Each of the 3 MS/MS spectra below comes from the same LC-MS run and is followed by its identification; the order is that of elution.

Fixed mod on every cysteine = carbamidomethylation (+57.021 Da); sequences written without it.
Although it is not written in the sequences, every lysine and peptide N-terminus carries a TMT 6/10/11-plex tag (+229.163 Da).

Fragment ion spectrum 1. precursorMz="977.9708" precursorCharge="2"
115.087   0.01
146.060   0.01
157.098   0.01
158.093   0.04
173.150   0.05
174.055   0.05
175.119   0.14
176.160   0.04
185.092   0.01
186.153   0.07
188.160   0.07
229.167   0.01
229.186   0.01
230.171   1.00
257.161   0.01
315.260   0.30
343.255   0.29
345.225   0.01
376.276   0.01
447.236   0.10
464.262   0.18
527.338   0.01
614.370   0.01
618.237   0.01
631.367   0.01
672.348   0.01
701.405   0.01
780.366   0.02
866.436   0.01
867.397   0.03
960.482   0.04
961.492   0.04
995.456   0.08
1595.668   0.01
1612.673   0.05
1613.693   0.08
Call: LPSSSSGDQSGSGDW[Trp->Kynurenin]VR 90%
Modified residues: oxidation to kynurenine on W15
Theoretical neutral mass: 1953.9231 Da
Observed mass: 1953.927 Da
Identified fragments: 175.119 = y1, 464.262 = y3, 780.366 = y7, 867.397 = y8, 995.456 = y9, 1612.673 = y16, 343.255 = b1, 527.338 = b3, 614.370 = b4, 701.405 = b5, 960.482 = b8, 158.093 = y1-NH3, 257.161 = y2-NH3, 447.236 = y3-NH3, 1595.668 = y16-NH3, 315.260 = a1, 157.098 = int PS-CO, 185.092 = int PS, 230.171 = intact tag, 961.492 = b8 iso1

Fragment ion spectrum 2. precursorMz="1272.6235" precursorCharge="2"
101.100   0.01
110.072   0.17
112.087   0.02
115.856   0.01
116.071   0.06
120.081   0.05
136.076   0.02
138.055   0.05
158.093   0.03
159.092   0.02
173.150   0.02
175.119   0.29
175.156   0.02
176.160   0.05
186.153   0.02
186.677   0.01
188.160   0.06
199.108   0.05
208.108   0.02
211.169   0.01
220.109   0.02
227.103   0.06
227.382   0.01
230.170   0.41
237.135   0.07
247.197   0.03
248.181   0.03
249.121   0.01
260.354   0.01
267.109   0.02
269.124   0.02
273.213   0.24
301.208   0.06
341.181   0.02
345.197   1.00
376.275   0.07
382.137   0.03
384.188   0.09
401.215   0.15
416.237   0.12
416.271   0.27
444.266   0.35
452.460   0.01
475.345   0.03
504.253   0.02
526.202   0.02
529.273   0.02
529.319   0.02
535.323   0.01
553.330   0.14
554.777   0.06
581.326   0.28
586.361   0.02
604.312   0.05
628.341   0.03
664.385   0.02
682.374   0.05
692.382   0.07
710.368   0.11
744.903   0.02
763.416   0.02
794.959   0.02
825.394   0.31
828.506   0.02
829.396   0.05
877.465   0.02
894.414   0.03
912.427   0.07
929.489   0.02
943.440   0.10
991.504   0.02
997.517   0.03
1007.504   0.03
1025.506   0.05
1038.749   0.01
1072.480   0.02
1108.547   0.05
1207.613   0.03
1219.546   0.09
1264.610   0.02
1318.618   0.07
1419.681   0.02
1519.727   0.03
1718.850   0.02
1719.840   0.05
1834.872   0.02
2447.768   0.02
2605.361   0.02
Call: DVHEDSLTVVFENNWQPER with an M+1 precursor 99%
Modified residues: only the fixed ones
Theoretical neutral mass: 2542.2291 Da
Organism: Mus musculus
Observed mass: 2543.232 Da (M+1 peak)
Identified fragments: 175.119 = y1, 401.215 = y3, 529.273 = y4, 829.396 = y6, 943.440 = y7, 1072.480 = y8, 1219.546 = y9, 1318.618 = y10, 1718.850 = y14, 345.197 = b1, 444.266 = b2, 581.326 = b3, 710.368 = b4, 825.394 = b5, 912.427 = b6, 1025.506 = b7, 158.093 = y1-NH3, 384.188 = y3-NH3, 894.414 = b6-H2O, 1007.504 = b7-H2O, 1108.547 = b8-H2O, 1207.613 = b9-H2O, 604.312 = b9-H2O^2, 416.271 = a2, 553.330 = a3, 682.374 = a4, 997.517 = a7, 199.108 = int PE-CO, 227.103 = int PE, 237.135 = int VH, 267.109 = int HE, 382.137 = int HED, 110.072 = imm H, 112.087 = imm R-NH3, 120.081 = imm F, 159.092 = imm W, 230.170 = intact tag, 1719.840 = y14 iso1

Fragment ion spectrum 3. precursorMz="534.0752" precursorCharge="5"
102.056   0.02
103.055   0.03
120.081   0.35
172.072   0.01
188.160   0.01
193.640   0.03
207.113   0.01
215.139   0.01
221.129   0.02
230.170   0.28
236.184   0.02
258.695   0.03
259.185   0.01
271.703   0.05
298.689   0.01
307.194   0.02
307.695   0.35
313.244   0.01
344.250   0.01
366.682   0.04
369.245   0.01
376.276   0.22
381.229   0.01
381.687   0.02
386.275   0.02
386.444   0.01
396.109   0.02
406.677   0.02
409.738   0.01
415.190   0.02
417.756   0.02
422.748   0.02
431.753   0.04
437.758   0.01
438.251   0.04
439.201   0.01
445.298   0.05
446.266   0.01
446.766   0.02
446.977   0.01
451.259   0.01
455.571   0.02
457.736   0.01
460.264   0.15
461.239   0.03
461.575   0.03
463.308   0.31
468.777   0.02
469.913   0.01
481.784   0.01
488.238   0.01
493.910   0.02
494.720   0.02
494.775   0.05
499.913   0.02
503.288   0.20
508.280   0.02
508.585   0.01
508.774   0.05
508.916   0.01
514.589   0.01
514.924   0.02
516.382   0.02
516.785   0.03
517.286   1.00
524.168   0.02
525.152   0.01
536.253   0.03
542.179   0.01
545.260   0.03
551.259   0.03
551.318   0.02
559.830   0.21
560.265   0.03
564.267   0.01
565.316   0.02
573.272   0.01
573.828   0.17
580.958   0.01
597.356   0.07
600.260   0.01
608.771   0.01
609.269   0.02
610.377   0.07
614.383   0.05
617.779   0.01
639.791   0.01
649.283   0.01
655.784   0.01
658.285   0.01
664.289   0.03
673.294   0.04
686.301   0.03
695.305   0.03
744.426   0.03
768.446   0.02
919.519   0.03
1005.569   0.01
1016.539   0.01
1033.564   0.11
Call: RLDFTGNLIEDIEDGTFSK plus a calcium ion in place of two protons (+37.947 Da), site not determined 90%
Organism: Mus musculus
Observed mass: 2665.340 Da
Identified fragments: 376.276 = y1, 463.308 = y2, 610.377 = y3, 768.446 = y5, 639.791 = y9^2, 386.275 = b1, 193.640 = b1^2, 614.383 = b3, 307.695 = b3^2, 381.229 = b4^2, 431.753 = b5^2, 919.519 = b6, 460.264 = b6^2, 1033.564 = b7, 517.286 = b7^2, 573.828 = b8^2, 445.298 = y2-H2O, 573.272 = y8-H2O^2, 695.305 = y10-H2O^2, 597.356 = b3-NH3, 298.689 = b3-H2O^2, 744.426 = b4-NH3, 422.748 = b5-H2O^2, 451.259 = b6-H2O^2, 1016.539 = b7-NH3, 508.280 = b7-H2O^2, 508.774 = b7-NH3^2, 565.316 = b8-NH3^2, 1005.569 = a7, 172.072 = int GN, 396.109 = int IED[Cation:Ca], 102.056 = imm E, 120.081 = imm F, 230.170 = intact tag

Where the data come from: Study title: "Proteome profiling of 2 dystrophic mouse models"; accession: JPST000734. Derived from Mus musculus. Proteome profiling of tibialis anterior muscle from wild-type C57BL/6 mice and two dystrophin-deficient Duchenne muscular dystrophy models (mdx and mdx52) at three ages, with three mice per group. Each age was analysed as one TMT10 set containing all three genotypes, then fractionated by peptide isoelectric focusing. Experimental condition: strain: C57BL/6 background; material: tibialis anterior muscle; health: mixed: healthy and Duchenne muscular dystrophy models; multiplexed genotypes: wild type, mdx, mdx52 (3 mice each); fraction: IEF fraction 22. Digestion: trypsin. Data were collected with HCD fragmentation on Q Exactive.